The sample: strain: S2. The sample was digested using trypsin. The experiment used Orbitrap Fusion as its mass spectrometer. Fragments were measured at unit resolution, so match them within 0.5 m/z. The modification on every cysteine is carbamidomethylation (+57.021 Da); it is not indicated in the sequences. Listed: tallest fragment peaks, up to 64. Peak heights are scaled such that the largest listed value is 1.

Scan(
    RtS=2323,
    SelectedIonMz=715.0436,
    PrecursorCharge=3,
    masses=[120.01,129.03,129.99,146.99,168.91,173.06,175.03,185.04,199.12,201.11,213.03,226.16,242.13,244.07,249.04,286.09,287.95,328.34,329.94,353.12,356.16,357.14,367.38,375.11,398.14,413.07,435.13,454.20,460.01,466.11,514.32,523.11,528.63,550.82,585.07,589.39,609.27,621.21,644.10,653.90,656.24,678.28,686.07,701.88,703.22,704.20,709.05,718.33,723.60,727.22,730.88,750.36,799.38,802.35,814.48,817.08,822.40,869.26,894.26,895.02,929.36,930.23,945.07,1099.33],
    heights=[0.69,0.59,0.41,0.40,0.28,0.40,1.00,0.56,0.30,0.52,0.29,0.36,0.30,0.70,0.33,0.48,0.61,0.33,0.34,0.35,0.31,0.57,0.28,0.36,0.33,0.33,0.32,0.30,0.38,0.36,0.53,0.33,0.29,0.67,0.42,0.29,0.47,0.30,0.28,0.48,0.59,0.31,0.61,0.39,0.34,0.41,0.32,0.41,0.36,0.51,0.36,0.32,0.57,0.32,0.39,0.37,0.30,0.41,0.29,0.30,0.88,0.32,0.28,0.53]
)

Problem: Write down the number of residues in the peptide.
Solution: It has 21 residues.

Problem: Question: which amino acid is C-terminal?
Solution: Lysine, symbol K.

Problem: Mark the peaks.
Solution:
146.99 → y1
244.07 → y2
357.14 → y3
656.24 → y6
727.22 → y7
814.48 → y8
929.36 → y9
175.03 → b2
375.11 → b4
704.20 → b7
523.11 → b10²⁺
894.26 → b18²⁺
930.23 → y9+i

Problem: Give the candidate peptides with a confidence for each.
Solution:
* SSEAESLIINGIDSAADLLPK, 99%

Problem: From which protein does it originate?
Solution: LD08056p (sip2, Q7KTL5, Drosophila melanogaster), residues 548 to 568; the same sequence is also encoded elsewhere (other genes: 2).